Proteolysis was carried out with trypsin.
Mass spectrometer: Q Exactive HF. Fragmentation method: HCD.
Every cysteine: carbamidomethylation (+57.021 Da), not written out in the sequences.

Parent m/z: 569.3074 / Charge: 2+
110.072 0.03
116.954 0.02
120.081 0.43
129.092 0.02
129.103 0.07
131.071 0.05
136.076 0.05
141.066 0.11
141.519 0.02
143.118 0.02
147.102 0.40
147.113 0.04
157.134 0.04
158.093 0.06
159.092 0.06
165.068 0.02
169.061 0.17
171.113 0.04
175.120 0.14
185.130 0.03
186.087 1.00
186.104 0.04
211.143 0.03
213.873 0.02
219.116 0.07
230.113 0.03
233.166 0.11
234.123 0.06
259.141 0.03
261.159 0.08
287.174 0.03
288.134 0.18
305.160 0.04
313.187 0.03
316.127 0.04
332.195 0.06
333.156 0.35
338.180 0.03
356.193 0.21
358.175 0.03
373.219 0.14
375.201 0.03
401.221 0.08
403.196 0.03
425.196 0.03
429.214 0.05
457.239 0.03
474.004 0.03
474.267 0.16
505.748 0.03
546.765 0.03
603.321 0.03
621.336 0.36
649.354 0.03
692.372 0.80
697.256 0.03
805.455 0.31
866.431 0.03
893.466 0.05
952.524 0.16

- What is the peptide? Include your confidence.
  ANFLAFTPTR - secure

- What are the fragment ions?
  120.081 (immonium F) | 157.134 (internal-LA-CO) | 158.093 (a2) | 169.061 (b2-NH3) | 175.120 (y1) | 185.130 (internal-LA) | 186.087 (b2) | 233.166 (internal-FL-CO) | 259.141 (y2-NH3) | 261.159 (internal-FL) | 305.160 (a3) | 316.127 (b3-NH3) | 332.195 (internal-FLA) | 333.156 (b3) | 338.180 (y6-NH3++) | 356.193 (y3-NH3) | 373.219 (y3) | 375.201 (internal-NFL) | 429.214 (b4-NH3) | 457.239 (y4-NH3) | 474.267 (y4) | 603.321 (y5-H2O) | 621.336 (y5) | 692.372 (y6) | 805.455 (y7) | 952.524 (y8)

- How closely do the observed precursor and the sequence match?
  The theoretical value, m/z 569.3062, yields a relative error of +2.1 ppm.